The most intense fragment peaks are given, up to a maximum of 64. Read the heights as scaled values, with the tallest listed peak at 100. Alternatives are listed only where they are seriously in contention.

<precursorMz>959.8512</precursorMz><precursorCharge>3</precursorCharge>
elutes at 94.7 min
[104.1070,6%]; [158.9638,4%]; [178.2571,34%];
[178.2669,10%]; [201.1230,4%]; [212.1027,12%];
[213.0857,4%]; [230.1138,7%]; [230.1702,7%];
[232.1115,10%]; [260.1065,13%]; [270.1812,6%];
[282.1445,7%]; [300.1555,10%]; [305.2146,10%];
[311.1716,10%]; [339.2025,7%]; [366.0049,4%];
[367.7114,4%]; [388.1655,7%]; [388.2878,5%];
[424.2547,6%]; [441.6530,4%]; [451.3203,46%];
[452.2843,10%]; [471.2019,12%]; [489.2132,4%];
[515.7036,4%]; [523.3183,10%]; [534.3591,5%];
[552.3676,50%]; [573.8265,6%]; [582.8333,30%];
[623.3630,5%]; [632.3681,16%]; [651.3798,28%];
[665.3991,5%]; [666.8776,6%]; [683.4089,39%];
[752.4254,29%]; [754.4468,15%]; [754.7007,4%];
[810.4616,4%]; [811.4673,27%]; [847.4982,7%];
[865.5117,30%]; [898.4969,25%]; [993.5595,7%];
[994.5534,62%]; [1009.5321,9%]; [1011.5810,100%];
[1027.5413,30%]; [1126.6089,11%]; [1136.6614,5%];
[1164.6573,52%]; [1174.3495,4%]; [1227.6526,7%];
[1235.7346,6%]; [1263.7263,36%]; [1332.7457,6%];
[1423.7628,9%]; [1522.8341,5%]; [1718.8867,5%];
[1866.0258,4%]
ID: [TMTpro]-FAQTLEK[Acetyl]VC[Carbamidomethyl]VQTVESGAMTK[TMTpro]
P(correct): 90%
PTMs: a TMTpro tag on the N-terminus, acetylation on K7, carbamidomethylation on C9 and a TMTpro tag on K20 | Calculated monoisotopic mass: 2876.5273 Da | Precursor error: +1.6 ppm | Bonds covered: 19 of 19
Assigned peaks: internal TV = 201.1230, internal QT-18 = 212.1027, internal QT = 230.1138, internal VC[Carbamidomethyl]-28 = 232.1115, internal VC[Carbamidomethyl] = 260.1065, internal K[Acetyl]V = 270.1812, internal EK[Acetyl]-18 = 282.1445, internal EK[Acetyl] = 300.1555, intact tag = 305.2146, internal C[Carbamidomethyl]VQ = 388.1655, y1 = 451.3203, b1 = 452.2843, internal C[Carbamidomethyl]VQT = 489.2132, b2 = 523.3183, y2-18 = 534.3591, y2 = 552.3676, b7-18^2 = 573.8265, b7^2 = 582.8333, b8-18^2 = 623.3630, b8^2 = 632.3681, b3 = 651.3798, y3-18 = 665.3991, y3 = 683.4089, b4 = 752.4254, y4 = 754.4468, y5 = 811.4673, b5-18 = 847.4982, b5 = 865.5117, y6 = 898.4969, b6 = 994.5534, y7-18 = 1009.5321, y7 = 1027.5413, y8 = 1126.6089, a7 = 1136.6614, b7 = 1164.6573, y9 = 1227.6526, a8 = 1235.7346, b8 = 1263.7263, b9 = 1423.7628, b10 = 1522.8341

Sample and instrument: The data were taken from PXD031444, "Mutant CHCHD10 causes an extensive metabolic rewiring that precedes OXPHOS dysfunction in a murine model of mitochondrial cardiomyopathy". Source organism: Mus musculus. Sample details: material: heart. Enzymatic digestion was performed using trypsin. Peptides were fragmented with HCD and the spectra were recorded on Orbitrap Fusion Lumos.